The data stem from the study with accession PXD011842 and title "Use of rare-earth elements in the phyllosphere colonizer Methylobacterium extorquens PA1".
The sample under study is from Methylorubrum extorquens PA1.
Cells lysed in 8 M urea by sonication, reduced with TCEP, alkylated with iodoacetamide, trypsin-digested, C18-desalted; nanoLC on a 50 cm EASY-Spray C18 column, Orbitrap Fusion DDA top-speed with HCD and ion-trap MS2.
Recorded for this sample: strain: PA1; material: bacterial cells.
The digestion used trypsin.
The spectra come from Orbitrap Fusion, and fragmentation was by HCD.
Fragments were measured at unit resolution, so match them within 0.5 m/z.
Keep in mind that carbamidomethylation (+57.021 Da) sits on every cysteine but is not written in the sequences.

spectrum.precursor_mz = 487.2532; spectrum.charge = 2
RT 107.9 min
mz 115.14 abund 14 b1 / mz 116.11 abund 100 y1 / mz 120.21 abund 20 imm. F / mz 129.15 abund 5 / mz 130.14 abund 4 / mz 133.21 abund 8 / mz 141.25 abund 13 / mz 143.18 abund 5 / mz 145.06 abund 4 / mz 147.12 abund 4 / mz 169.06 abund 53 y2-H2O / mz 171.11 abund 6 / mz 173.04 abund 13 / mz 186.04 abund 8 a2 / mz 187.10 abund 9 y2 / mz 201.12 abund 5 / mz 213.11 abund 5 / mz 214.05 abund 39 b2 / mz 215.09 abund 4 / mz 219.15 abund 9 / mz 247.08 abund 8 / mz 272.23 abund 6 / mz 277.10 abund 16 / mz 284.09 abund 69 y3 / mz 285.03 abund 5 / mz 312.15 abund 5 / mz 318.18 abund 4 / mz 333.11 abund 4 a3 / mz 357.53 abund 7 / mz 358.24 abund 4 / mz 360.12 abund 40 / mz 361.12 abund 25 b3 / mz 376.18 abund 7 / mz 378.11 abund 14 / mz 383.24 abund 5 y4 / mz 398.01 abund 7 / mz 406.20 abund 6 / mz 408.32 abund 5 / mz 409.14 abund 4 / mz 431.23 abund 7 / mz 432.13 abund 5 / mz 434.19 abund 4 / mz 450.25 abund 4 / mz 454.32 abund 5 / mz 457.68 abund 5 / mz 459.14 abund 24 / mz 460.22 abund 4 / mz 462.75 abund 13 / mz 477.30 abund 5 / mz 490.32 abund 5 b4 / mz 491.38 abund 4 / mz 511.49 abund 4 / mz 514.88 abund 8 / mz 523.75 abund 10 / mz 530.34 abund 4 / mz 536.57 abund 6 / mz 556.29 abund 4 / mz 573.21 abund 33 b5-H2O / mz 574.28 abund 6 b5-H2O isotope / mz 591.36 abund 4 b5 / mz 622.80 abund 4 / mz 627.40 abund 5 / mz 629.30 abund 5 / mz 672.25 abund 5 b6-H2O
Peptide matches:
- (+43.01)-AVFETVPAP, very likely, 90%
Formula: C45H68N10O14 | Calculated mass: 972.4916 Da | Explained intensity: 53% | Cleavages seen: 8 of 8 | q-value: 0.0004 | Neutral mass: 972.492 Da